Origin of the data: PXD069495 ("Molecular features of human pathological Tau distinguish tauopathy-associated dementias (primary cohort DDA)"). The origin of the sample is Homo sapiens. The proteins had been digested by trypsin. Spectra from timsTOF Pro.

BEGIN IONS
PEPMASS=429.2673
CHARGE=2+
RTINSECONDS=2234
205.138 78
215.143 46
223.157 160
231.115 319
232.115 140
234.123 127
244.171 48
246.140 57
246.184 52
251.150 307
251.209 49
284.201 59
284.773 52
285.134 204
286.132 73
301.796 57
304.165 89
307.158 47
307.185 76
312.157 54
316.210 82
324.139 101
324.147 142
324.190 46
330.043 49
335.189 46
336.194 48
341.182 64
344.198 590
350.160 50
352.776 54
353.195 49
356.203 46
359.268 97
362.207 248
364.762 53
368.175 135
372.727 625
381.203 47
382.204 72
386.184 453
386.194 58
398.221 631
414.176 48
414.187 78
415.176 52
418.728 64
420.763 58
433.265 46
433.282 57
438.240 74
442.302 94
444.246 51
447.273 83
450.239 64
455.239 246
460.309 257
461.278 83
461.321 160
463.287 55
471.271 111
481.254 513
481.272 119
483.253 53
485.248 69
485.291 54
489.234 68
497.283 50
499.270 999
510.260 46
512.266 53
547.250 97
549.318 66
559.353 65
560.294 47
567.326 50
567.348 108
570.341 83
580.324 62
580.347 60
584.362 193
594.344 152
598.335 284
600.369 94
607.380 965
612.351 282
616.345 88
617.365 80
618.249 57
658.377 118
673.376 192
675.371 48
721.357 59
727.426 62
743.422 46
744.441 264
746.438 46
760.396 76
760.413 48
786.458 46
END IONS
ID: LHFTLVK
Posterior probability: 0.95
PTMs: none | Chemical formula: C42H68N10O9 | Calculated mass: 856.5171 Da | Error: +3.5 ppm | Explained intensity: 54% | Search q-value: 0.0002 | Peptide ends: one end was not made by the enzyme
Peak labels: 246.184: y2 | 359.268: y3 | 460.309: y4 | 607.380: y5 | 744.441: y6 | 372.727: y6 2+ | 251.150: b2 | 398.221: b3 | 499.270: b4 | 612.351: b5 | 442.302: y4-H2O | 727.426: y6-NH3 | 481.254: b4-H2O | 594.344: b5-H2O | 223.157: a2 | 471.271: a4 | 285.134: int. HF | 344.198: int. FTL-H2O | 362.207: int. FTL | 368.175: int. HFT-H2O | 386.184: int. HFT | 461.278: int. FTLV